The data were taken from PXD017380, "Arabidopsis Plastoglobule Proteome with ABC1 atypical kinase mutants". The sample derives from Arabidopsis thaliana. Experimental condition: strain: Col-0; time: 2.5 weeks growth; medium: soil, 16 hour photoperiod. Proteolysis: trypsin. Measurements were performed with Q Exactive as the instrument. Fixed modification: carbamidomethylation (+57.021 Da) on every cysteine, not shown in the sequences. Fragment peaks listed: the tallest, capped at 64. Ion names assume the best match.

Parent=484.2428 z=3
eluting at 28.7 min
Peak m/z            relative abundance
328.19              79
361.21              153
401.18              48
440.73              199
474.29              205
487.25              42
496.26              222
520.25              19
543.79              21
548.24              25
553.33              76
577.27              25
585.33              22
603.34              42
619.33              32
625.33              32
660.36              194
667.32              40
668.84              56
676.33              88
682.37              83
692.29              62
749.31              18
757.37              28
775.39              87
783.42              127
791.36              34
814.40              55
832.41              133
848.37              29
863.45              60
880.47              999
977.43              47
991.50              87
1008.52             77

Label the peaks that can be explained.
361.21: y3; 474.29: y4; 520.25: int(KDEF); 585.33: y5-H2O; 603.34: y5; 660.36: y6; 667.32: y12-H2O++; 676.33: b6; 757.37: y7-H2O; 775.39: y7; 791.36: b7; 814.40: y8-H2O; 832.41: y8; 977.43: b9

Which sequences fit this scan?
VKDEFGDGELVDK
Estimated confidence: 99%
Other possibilities: none
Looks chimeric with: VLDIQPTEIHQR, 3+, precursor 483.60. Ions: 682.37: y5; 783.42: y6; 880.47: y7; 1008.52: y8